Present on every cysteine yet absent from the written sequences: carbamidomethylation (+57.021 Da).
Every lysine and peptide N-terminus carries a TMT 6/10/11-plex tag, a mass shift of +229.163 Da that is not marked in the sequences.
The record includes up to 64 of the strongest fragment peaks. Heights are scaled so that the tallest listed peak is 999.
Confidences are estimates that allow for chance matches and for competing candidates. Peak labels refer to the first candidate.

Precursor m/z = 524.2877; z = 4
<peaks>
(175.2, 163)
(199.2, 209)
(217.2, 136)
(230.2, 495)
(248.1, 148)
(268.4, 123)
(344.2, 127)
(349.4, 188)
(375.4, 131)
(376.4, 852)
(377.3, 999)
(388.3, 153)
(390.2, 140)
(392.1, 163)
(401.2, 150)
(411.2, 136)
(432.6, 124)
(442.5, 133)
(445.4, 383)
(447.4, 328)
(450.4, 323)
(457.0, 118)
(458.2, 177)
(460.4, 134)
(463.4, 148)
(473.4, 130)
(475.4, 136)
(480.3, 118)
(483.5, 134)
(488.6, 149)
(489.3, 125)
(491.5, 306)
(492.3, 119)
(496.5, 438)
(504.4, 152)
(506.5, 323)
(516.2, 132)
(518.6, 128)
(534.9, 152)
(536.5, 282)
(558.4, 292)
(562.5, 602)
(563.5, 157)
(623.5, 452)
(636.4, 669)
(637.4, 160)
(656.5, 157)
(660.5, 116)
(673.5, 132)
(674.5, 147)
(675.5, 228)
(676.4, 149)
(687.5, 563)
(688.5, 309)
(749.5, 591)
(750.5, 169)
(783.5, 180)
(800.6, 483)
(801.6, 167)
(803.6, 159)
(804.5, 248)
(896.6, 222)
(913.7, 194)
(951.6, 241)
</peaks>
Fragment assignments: y1 at 376.4, b4 at 687.5, b5 at 800.6, y3 at 623.5, b2 at 445.4, b4 13C at 688.5, y6++ at 491.5, b3 at 558.4, y2 at 536.5, b6-NH3 at 896.6, b6 at 913.7, y4 at 783.5, b5 13C at 801.6, b10++ at 656.5, y7++ at 534.9
Possible sequences:
1) SQLELLISPTCSCK: very strong, 99%
Backbone bonds with an ion: 11 of 13
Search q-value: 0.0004
Protein: Sister chromatid cohesion protein PDS5 homolog A (PDS5A, Q29RF7)
Protein positions: 571-584
Precursor neutral mass: 2093.122 Da
Residues whose order the peaks leave open: S1-Q2, P9-T10

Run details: The sample derives from Homo sapiens. Peptides were generated by digestion with trypsin. The instrument in this experiment was Orbitrap Fusion; ions were fragmented by HCD. Expect fragment mass errors of up to 0.5 m/z.